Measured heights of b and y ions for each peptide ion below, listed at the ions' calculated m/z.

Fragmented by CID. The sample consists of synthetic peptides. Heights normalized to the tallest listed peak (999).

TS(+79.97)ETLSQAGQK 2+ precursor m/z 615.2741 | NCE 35
269.053 | 130 [b2]
275.171 | 130 [y2]
309.664 | 20 [y6 2+]
332.193 | 719 [y3]
366.206 | 20 [y7 2+]
398.096 | 120 [b3]
403.230 | 999 [y4]
416.730 | 30 [y8 2+]
481.251 | 380 [y9 2+]
499.144 | 200 [b4]
531.289 | 659 [y5]
564.750 | 70 [y10 2+]
618.321 | 350 [y6]
699.260 | 70 [b6]
731.405 | 919 [y7]
827.318 | 100 [b7]
832.452 | 729 [y8]
898.355 | 90 [b8]
955.377 | 30 [b9]
961.495 | 300 [y9]
1083.435 | 120 [b10]

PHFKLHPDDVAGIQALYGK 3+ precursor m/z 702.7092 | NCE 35
204.134 | 30 [y2]
235.119 | 260 [b2]
367.198 | 160 [y3]
380.716 | 40 [b6 2+]
382.187 | 20 [b3]
429.243 | 20 [b7 2+]
480.282 | 50 [y4]
486.756 | 120 [b8 2+]
510.282 | 30 [b4]
544.270 | 140 [b9 2+]
551.319 | 70 [y5]
567.811 | 20 [y11 2+]
593.804 | 350 [b10 2+]
623.366 | 90 [b5]
625.325 | 30 [y12 2+]
629.322 | 370 [b11 2+]
657.833 | 70 [b12 2+]
673.851 | 480 [y13 2+]
679.377 | 190 [y6]
714.375 | 100 [b13 2+]
742.381 | 130 [y14 2+]
760.425 | 460 [b6]
778.404 | 90 [b14 2+]
792.461 | 90 [y7]
798.923 | 50 [y15 2+]
813.923 | 90 [b15 2+]
849.483 | 440 [y8]
857.478 | 20 [b7]
862.970 | 220 [y16 2+]
870.465 | 250 [b16 2+]
920.520 | 450 [y9]
936.504 | 999 [y17 2+]
951.997 | 260 [b17 2+]
972.505 | 50 [b8]
980.507 | 130 [b18 2+]
1005.034 | 20 [y18 2+]
1019.588 | 170 [y10]
1134.615 | 160 [y11]
1186.600 | 20 [b10]
1249.642 | 30 [y12]
1346.695 | 60 [y13]

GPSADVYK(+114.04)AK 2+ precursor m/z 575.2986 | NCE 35
218.150 | 110 [y2]
242.114 | 110 [b3]
313.151 | 100 [b4]
361.713 | 20 [y5 2+]
419.227 | 10 [y6 2+]
428.178 | 210 [b5]
454.745 | 30 [y7 2+]
460.288 | 370 [y3]
466.727 | 20 [b8 2+]
498.261 | 180 [y8 2+]
502.246 | 20 [b9 2+]
527.246 | 310 [b6]
546.788 | 310 [y9 2+]
623.351 | 999 [y4]
690.309 | 90 [b7]
722.420 | 519 [y5]
837.446 | 699 [y6]
908.484 | 410 [y7]
932.447 | 230 [b8]
995.516 | 310 [y8]
1003.484 | 210 [b9]